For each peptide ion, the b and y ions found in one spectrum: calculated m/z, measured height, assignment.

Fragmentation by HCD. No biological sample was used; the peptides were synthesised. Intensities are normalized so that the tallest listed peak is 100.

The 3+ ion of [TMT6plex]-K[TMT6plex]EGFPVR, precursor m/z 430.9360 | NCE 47
[175.119:100] <y1>
[186.124:2] <y3(2+)>
[274.187:3] <y2>
[294.218:6] <b1(2+)>
[358.739:26] <b2(2+)>
[371.240:19] <y3>
[387.250:62] <b3(2+)>
[460.784:14] <b4(2+)>
[518.309:3] <y4>
[575.330:17] <y5>
[704.373:4] <y6>
[716.471:2] <b2>
[773.492:2] <b3>

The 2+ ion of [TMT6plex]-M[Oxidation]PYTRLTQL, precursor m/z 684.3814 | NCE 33
[132.102:1] <y1>
[260.160:9] <y2>
[361.208:5] <y3>
[377.206:78] <b1>
[447.739:8] <b5(2+)>
[496.282:6] <y8(2+)>
[504.281:2] <b6(2+)>
[554.805:10] <b7(2+)>
[618.834:20] <b8(2+)>
[637.322:8] <b3>
[731.441:5] <y6>
[738.369:3] <b4>
[894.504:4] <y7>
[991.557:100] <y8>

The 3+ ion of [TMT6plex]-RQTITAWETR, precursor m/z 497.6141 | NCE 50
[175.119:92] <y1>
[193.639:23] <b1(2+)>
[257.669:11] <b2(2+)>
[276.167:100] <y2>
[308.192:18] <b3(2+)>
[364.734:6] <b4(2+)>
[386.271:48] <b1>
[405.209:16] <y3>
[415.258:22] <b5(2+)>
[450.777:5] <b6(2+)>
[514.330:4] <b2>
[591.289:14] <y4>
[615.378:7] <b3>
[662.326:15] <y5>
[728.462:4] <b4>
[763.373:14] <y6>
[829.509:10] <b5>
[876.457:3] <y7>
[900.546:5] <b6>
[977.505:2] <y8>